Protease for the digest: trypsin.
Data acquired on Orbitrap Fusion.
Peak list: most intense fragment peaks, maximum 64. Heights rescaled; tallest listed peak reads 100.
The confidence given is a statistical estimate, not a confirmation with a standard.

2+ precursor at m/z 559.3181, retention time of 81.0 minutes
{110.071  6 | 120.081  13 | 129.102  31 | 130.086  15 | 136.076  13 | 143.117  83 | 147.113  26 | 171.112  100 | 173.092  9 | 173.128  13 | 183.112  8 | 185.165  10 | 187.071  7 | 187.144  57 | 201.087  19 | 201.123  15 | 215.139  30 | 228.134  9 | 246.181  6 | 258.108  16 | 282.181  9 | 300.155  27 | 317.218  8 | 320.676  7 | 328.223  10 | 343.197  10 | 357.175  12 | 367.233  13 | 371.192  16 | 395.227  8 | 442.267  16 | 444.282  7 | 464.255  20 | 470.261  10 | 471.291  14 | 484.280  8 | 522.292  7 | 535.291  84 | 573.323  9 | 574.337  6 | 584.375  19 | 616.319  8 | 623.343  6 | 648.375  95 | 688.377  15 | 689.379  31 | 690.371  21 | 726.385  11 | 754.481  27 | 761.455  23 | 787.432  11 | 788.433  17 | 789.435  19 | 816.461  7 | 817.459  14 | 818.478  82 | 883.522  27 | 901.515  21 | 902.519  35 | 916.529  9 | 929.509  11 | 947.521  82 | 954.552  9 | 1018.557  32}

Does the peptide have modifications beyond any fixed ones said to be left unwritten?
Yes, it carries oxidation on M8.

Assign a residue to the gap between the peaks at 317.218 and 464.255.
Peak-to-peak difference 147.037; matches methionine (M) with oxidation, residue mass 147.035.

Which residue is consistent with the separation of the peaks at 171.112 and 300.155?
Measured gap 129.043 versus residue mass 129.043: a match to glutamate (E).

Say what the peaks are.
| m/z | ion |
|---|---|
| 147.113 | y1 |
| 246.181 | y2 |
| 317.218 | y3 |
| 464.255 | y4 |
| 535.291 | y5 |
| 648.375 | y6 |
| 761.455 | y7 |
| 818.478 | y8 |
| 947.521 | y9 |
| 1018.557 | y10 |
| 171.112 | b2 |
| 300.155 | b3 |
| 357.175 | b4 |
| 470.261 | b5 |
| 129.102 | y1-18 |
| 130.086 | y1-17 |
| 471.291 | y5-64 |
| 584.375 | y6-64 |
| 754.481 | y8-64 |
| 883.522 | y9-64 |
| 929.509 | y9-18 |
| 143.117 | a2 |
| 442.267 | a5 |
| 173.092 | internal-AE-28 |
| 187.071 | internal-EG |
| 201.087 | internal-AE |
| 258.108 | internal-AEG |
| 371.192 | internal-AEGL |

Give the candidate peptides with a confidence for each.
VAEGLIAM(+15.99)AVK - 99%

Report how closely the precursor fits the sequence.
The m/z should be 559.3179 in theory, so the error is +0.3 ppm.

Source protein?
Large ribosomal subunit protein bL17 (rplQ, A0A3E2V8I2, Enterocloster citroniae), residues 44 to 54 (shared; other genes: 1).

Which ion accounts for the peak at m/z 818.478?
The identity of the m/z 818.478 peak is y8: the last 8 residues (GLIAMAVK), charge 1+.